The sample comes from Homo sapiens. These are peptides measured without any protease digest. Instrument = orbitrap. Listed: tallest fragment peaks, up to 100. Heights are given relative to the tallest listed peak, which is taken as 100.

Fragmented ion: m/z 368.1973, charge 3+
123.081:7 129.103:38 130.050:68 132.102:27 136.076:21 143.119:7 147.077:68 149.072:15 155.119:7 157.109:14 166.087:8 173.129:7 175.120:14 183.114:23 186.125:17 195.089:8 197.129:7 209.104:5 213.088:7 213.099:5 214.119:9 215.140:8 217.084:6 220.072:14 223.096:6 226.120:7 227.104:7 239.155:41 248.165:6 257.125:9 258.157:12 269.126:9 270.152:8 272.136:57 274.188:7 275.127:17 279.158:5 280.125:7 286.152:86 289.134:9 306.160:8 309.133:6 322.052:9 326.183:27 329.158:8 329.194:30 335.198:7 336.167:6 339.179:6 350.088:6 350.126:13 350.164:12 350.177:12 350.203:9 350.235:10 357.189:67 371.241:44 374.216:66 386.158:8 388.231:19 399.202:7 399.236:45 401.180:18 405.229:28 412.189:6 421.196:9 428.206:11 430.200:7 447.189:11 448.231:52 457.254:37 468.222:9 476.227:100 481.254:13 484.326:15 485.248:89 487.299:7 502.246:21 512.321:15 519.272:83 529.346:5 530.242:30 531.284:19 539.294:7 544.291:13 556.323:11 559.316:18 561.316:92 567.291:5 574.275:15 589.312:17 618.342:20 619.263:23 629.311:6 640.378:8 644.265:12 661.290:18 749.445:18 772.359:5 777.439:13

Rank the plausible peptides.
REAQVNVRM (firm, 99%)

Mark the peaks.
485.248	b4
286.152	b2
519.272	y4
357.189	b3
457.254	a4
329.194	a3
405.229	y3
502.246	y4-NH3
618.342	y5
258.157	a2
289.134	y2-NH3
468.222	b4-NH3
269.126	b2-NH3
306.160	y2
339.179	b3-H2O
567.291	b5-NH3

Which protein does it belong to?
Thyroid hormone receptor-associated protein 3 (THRAP3, Q9Y2W1), residues 565 to 573.

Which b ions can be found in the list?
b2, b3 and b4.

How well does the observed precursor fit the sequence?
The error is -1.1 ppm relative to the theoretical m/z of 368.1977.

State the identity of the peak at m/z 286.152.
m/z 286.152: b2, the first 2 residues (RE), charge 1+.